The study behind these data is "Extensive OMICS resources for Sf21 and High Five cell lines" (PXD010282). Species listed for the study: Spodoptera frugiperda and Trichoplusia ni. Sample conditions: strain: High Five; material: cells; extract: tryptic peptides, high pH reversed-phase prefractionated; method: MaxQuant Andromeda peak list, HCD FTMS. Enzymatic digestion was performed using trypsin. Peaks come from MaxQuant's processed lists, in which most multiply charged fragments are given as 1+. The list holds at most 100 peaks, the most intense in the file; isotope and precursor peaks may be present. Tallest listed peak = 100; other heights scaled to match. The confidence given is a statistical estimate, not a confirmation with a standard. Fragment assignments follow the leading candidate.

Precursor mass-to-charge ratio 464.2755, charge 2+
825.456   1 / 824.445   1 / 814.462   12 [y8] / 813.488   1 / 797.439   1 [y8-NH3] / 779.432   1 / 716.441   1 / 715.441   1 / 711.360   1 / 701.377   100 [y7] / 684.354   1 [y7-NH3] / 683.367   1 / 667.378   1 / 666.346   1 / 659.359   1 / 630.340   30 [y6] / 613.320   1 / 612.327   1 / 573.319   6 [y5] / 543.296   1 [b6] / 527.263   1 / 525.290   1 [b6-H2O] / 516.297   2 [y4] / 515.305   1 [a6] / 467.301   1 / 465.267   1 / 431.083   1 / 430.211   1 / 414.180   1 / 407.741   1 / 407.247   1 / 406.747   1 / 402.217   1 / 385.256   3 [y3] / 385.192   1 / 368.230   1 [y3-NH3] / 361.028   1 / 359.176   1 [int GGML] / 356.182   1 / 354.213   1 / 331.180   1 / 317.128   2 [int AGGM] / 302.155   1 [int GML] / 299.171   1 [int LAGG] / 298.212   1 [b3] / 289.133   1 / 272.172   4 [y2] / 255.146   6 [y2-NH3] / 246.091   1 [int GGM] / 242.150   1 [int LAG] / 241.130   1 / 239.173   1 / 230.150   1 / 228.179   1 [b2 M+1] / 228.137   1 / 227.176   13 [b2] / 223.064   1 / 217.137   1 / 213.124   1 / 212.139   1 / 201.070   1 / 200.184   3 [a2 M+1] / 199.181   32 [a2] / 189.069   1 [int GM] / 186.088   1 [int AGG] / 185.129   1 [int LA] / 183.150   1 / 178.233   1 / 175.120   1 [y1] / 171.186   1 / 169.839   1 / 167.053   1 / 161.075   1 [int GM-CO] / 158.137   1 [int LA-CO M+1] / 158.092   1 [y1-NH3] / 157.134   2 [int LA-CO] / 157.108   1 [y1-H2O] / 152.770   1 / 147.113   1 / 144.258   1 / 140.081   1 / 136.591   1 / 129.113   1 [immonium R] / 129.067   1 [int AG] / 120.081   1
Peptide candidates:
- LLAGGMLPR | secure
Modifications: none | Elemental formula: C41H74N12O10S | Precursor error: -0.8 ppm | Matched intensity: 94% | Cleavages seen: 8 of 8 | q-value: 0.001 | Source protein: Exportin-2 (LOC113494292, A0A7E5VJ98) | Protein's organism: Trichoplusia ni | Observed mass: 926.536 Da